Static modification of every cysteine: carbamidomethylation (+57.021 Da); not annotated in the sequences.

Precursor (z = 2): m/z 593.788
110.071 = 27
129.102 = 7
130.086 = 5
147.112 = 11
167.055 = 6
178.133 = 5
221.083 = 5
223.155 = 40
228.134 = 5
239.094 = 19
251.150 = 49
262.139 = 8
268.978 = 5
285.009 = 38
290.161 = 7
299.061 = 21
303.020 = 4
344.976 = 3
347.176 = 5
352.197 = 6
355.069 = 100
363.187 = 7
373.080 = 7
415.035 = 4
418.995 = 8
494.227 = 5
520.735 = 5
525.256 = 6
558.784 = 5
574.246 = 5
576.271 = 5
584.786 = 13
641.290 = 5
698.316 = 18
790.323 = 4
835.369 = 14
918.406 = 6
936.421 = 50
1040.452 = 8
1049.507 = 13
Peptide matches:
1. HLTHGFMTDK (high, 99%)
Modified residues: none
Elemental formula: C52H79N15O15S
Calculated monoisotopic mass: 1185.5601 Da
Explained intensity: 55%
Bonds covered: 9 of 9
Precursor neutral mass: 1185.561 Da
Fragment matches: 147.112 [y1] | 262.139 [y2] | 363.187 [y3] | 494.227 [y4] | 641.290 [y5] | 698.316 [y6] | 835.369 [y7] | 936.421 [y8] | 1049.507 [y9] | 525.256 [y9²⁺] | 251.150 [b2] | 352.197 [b3] | 347.176 [b6²⁺] | 1040.452 [b9] | 520.735 [b9²⁺] | 129.102 [y1-H2O] | 130.086 [y1-NH3] | 918.406 [y8-H2O] | 223.155 [a2] | 584.786 [p-H2O²⁺] | 110.071 [Imm-H]

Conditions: In terms of species, the sample is from Homo sapiens. Ion dissociation was performed by HCD.